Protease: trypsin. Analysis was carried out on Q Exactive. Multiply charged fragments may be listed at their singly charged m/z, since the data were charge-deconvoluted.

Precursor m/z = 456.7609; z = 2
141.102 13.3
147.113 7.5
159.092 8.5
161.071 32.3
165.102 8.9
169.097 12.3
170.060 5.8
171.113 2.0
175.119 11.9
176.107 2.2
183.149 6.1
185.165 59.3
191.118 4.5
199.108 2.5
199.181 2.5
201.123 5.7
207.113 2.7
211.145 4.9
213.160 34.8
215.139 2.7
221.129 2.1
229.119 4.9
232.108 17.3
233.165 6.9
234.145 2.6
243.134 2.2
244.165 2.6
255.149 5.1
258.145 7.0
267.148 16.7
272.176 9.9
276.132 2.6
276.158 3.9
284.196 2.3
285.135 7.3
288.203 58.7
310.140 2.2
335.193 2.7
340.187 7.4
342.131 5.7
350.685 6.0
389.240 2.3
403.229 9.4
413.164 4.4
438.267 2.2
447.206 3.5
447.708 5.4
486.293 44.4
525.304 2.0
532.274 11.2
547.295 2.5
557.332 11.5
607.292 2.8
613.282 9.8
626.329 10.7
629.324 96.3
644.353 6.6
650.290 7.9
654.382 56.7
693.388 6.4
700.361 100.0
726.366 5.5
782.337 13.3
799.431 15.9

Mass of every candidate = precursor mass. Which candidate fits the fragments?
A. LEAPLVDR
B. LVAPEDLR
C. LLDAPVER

Answer B: LVAPEDLR. b and y ions that find a matching peak: 3 for A, 10 for B and 3 for C.

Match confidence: 99%
Labelled peaks:
m/z 141.102: internal AP-28
m/z 169.097: internal AP
m/z 171.113: internal VA
m/z 175.119: y1
m/z 185.165: a2
m/z 201.123: internal DL-28
m/z 213.160: b2
m/z 229.119: internal DL
m/z 284.196: b3
m/z 288.203: y2
m/z 342.131: internal PED
m/z 350.685: y6^2
m/z 403.229: y3
m/z 413.164: internal APED
m/z 532.274: y4
m/z 629.324: y5
m/z 700.361: y6
m/z 799.431: y7